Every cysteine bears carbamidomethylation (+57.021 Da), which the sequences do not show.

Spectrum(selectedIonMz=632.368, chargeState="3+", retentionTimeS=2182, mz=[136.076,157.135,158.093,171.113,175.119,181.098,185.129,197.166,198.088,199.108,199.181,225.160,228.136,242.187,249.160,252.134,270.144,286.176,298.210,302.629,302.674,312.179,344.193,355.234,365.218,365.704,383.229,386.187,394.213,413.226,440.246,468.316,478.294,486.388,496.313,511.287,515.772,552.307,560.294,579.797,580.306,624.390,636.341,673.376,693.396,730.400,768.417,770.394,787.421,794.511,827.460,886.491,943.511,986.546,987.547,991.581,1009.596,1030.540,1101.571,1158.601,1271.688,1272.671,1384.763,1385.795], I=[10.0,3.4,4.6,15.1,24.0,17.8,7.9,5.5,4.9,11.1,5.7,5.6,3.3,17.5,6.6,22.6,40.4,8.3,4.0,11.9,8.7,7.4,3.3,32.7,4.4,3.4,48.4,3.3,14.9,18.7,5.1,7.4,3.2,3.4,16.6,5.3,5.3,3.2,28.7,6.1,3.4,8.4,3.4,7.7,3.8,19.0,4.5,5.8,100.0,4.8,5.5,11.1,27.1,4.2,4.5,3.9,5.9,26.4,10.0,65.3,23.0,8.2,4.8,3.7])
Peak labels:
* 175.119 = y1
* 312.179 = y2
* 413.226 = y3
* 560.294 = y4
* 673.376 = y5
* 730.400 = y6
* 365.704 = y6++
* 787.421 = y7
* 394.213 = y7++
* 886.491 = y8
* 943.511 = y9
* 1030.540 = y10
* 515.772 = y10++
* 1101.571 = y11
* 1158.601 = y12
* 579.797 = y12++
* 1271.688 = y13
* 636.341 = y13++
* 1384.763 = y14
* 827.460 = y17++
* 242.187 = b2
* 794.511 = b8
* 1009.596 = b11
* 158.093 = y1-NH3
* 770.394 = y7-NH3
* 225.160 = b2-NH3
* 991.581 = b11-H2O
* 157.135 = internal AL-CO
* 171.113 = internal IG
* 181.098 = internal PT-H2O
* 185.129 = internal AL
* 199.108 = internal PT
* 228.136 = internal GGL
* 252.134 = internal PTA-H2O
* 270.144 = internal PTA
* 286.176 = internal TAL
* 298.210 = internal ALI
* 355.234 = internal ALIG
* 383.229 = internal PTAL
* 496.313 = internal PTALI
Leading candidate: LKPTALIGASGVGGLFTHR (prob. 99%)
Modifications: none
Molecular formula: C86H143N25O23
Calculated monoisotopic mass: 1894.0789 Da
Matched intensity: 84%
Bond coverage: 15 of 18
Protein: Malic enzyme (A0A068Y2R7)
Protein's organism: Echinococcus multilocularis
Neutral mass: 1894.082 Da

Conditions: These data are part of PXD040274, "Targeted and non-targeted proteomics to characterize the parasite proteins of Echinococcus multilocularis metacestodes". Sample origin: Echinococcus multilocularis. The sample: material: metacestode vesicle tissue; method: nanoLC C18, Q Exactive, data-dependent label-free. enzyme=trypsin. The spectra were recorded with HCD fragmentation.